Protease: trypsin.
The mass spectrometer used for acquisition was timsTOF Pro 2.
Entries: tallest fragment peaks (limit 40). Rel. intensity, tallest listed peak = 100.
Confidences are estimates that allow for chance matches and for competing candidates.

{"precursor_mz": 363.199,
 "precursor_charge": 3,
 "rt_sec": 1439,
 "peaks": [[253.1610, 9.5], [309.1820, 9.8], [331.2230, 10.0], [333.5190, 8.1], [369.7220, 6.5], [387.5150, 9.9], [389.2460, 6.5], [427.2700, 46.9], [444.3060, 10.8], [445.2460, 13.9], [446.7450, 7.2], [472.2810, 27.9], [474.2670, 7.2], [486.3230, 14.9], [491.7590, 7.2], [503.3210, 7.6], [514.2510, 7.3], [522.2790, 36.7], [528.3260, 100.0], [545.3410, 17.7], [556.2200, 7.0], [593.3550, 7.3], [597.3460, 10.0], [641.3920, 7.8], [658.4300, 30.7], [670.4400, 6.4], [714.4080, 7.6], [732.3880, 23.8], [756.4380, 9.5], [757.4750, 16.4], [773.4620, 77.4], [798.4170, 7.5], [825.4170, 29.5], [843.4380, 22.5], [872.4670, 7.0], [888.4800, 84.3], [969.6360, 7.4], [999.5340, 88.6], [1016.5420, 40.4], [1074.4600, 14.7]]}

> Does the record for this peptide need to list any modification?
No, nothing to report.

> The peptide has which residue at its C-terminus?
R (arginine).

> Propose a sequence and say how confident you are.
{"AQDDLTLRR": "almost certain"}

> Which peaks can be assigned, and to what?
y4-NH3 at 528.3260; y8-NH3 at 999.5340; y7 at 888.4800; y6 at 773.4620; y3-NH3 at 427.2700; y8 at 1016.5420; y5 at 658.4300; y4 at 545.3410; y3 at 444.3060; y2 at 331.2230; y6-NH3 at 756.4380

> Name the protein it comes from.
RelA-associated inhibitor (PPP1R13L, Q8WUF5), residues 236 to 244.

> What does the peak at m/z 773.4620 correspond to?
The signal at m/z 773.4620 corresponds to y6, namely the last 6 residues (DLTLRR), charge 1+.

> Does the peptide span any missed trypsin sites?
The peptide has 1, after R8.